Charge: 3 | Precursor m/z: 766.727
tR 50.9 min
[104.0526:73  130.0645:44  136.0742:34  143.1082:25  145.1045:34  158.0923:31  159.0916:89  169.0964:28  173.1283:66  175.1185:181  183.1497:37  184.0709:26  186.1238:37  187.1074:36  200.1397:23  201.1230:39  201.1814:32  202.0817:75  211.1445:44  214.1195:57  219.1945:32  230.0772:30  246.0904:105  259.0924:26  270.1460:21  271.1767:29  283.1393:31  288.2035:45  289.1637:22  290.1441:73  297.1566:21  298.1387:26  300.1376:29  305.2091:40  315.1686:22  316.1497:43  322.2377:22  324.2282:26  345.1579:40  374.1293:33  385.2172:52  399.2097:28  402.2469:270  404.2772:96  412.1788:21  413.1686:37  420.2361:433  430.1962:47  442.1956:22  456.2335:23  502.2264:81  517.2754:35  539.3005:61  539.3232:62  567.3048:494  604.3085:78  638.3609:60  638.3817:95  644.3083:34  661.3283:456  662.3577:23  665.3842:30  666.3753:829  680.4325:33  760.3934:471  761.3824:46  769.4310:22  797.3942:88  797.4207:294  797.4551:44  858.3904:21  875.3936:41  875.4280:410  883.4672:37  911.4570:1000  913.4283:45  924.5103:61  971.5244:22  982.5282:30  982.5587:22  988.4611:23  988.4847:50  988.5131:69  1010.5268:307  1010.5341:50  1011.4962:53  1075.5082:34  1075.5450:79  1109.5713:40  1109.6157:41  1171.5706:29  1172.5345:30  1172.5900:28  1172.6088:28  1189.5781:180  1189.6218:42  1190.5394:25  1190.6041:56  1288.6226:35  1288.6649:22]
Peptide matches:
1. (itraq8)-DFVMNVVNSLDVGSDNIR (firm, 99%)
Modified residues: an iTRAQ 8-plex tag on the N-terminus
Molecular formula: C91[13C]7H160N27[15N]O33S
Intensity explained: 76%
Bonds covered: 17 of 17
Measured neutral mass: 2297.159 Da
Stretches of unproven order: none
What each peak is:
  175.12 y1
  288.20 y2
  402.25 y3
  517.28 y4
  604.31 y5
  661.33 y6
  760.39 y7
  875.43 y8
  988.51 y9
  1075.55 y10
  1189.58 y11
  1288.66 y12
  420.24 b1
  567.30 b2
  666.38 b3
  797.42 b4
  911.46 b5
  1010.53 b6
  1109.62 b7
  158.09 y1-NH3
  271.18 y2-NH3
  385.22 y3-NH3
  644.31 y6-NH3
  858.39 y8-NH3
  1171.57 y11-H2O
  1172.53 y11-NH3
  539.32 a2
  638.38 a3
  883.47 a5
  173.13 int(SL-CO)
  184.07 int(NS-H2O)
  186.12 int(NV-CO)
  201.12 int(SL)
  202.08 int(NS)
  214.12 int(NV)
  230.08 int(DN)
  246.09 int(MN)
  297.16 int(NSL-H2O)
  298.14 int(SLD-H2O)
  315.17 int(NSL)
  316.15 int(SLD)
  345.16 int(VMN)
  374.13 int(GSDN)
  430.20 int(NSLD)
  104.05 immonium M

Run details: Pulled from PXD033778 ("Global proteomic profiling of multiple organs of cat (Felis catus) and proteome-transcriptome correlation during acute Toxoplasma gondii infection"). Source organism: Felis catus. The sample was digested using trypsin. The mass spectrometer used for acquisition was TripleTOF 5600.